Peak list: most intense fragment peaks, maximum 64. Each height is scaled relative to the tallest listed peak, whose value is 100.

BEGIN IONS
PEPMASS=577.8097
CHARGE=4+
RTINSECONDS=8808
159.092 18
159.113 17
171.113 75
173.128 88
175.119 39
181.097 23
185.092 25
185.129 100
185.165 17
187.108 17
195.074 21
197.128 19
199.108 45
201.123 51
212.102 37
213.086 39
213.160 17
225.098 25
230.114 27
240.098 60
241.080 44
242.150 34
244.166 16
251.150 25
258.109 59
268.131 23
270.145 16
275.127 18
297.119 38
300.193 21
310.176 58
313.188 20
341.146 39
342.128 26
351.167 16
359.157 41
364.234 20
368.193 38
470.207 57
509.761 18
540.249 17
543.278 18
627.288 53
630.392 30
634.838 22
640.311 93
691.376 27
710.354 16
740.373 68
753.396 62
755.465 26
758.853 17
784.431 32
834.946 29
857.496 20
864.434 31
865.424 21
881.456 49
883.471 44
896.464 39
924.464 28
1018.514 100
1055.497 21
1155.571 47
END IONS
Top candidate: ALQETPTSVLLHHQIGLC(cam)YK
Match probability: 0.99
Could also be: none in contention
Chemical formula: C103H166N28O30S
Precursor error: +2.2 ppm
Share of listed intensity explained: 40%
Measured neutral mass: 2307.210 Da
Order not fixed by the main ion series: A1-L2, E4-T5, P6-T7, S8-V9, G16-L17, Y19-K20
Peaks accounted for:
185.129 b2
300.193 int SVL
310.176 y2
313.188 b3
341.146 int QET-H2O
359.157 int QET
364.234 int LLH
470.207 y3
509.761 y8²⁺
543.278 b5
634.838 y10²⁺
640.311 y5
691.376 y11²⁺
753.396 y6
784.431 y13²⁺
834.946 b15²⁺
864.434 y7-NH3
881.456 y7
883.471 y15²⁺
1018.514 y8
1155.571 y9

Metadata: The sample originates from Homo sapiens. Sample conditions: material: cell line; strain: JHOS4. Protease: trypsin. Precursors were fragmented using HCD.